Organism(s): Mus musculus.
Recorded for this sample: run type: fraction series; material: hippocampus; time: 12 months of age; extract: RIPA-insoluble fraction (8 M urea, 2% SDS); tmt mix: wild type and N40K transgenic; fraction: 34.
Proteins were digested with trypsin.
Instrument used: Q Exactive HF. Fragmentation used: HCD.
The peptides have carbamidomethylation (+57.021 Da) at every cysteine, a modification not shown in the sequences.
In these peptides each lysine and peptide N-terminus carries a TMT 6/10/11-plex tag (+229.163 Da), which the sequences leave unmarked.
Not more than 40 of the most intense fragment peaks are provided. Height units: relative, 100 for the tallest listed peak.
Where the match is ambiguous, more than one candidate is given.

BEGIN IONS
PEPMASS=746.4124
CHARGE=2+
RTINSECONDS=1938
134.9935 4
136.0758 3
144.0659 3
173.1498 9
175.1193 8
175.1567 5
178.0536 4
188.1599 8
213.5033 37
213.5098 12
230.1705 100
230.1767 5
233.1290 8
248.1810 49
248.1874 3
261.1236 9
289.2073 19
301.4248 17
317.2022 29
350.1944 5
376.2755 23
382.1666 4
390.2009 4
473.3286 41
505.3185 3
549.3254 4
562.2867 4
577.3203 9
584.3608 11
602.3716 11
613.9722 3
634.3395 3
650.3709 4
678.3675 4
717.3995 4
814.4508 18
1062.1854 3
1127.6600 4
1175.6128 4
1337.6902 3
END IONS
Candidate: SPYTPDEPK
Confidence: 99%
Calculated monoisotopic mass: 1490.8023 Da
Explained intensity: 58%
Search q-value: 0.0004
Protein: Amyloid-beta A4 precursor protein-binding family A member 1 (Apba1, B2RUJ5)
Position in protein: 372-380
Taxon: Mus musculus
Precursor neutral mass: 1490.810 Da
Assignments: {"136.0758": "Y immonium", "230.1705": "cleaved tag", "289.2073": "a1", "317.2022": "b1", "350.1944": "y4-H2O++", "376.2755": "y1", "473.3286": "y2", "549.3254": "a3", "577.3203": "b3", "584.3608": "y3-H2O", "602.3716": "y3", "650.3709": "a4", "678.3675": "b4", "717.3995": "y4", "814.4508": "y5", "1175.6128": "y8"}